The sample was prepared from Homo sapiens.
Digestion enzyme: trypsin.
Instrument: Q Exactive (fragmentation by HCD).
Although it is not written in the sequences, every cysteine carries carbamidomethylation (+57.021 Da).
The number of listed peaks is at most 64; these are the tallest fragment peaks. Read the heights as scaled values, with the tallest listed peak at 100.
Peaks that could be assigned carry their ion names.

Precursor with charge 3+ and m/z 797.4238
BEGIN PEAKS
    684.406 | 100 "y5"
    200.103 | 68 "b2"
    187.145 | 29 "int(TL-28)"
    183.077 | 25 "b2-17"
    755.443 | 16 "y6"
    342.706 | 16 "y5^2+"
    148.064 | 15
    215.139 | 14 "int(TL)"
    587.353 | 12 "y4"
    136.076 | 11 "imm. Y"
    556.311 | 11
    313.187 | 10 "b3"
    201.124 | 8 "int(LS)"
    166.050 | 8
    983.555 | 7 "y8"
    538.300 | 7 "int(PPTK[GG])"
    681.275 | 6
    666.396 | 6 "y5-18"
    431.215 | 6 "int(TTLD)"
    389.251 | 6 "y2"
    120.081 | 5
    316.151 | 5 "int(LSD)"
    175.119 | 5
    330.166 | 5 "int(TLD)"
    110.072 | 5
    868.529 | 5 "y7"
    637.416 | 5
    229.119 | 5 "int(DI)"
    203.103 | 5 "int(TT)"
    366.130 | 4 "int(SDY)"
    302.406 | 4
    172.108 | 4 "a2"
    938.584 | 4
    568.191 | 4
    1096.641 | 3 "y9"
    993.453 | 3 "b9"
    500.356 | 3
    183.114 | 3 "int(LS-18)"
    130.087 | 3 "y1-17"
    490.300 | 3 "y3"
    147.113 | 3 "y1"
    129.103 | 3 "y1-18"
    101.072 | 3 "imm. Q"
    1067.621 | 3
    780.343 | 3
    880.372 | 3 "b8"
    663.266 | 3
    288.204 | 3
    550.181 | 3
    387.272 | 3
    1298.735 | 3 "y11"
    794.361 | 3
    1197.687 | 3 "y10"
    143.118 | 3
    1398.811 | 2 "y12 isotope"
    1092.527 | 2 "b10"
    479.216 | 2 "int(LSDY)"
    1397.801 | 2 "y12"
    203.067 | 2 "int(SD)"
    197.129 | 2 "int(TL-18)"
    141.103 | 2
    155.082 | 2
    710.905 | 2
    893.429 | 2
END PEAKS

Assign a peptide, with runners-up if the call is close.
AQLSDYSDIVTTLDLAPPTK[GG]K, almost certain, 99%

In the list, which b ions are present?
b2, b3, b8, b9 and b10.

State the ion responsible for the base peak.
The peak at m/z 684.406 comes from y5, that is, the last 5 residues (PPTKK), charge 1+.

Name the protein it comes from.
Double-strand-break repair protein rad21 homolog (RAD21, O60216), residues 339 to 359.

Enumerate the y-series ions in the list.
y1, y2, y3, y4, y5, y6, y7, y8, y9, y10, y11 and y12.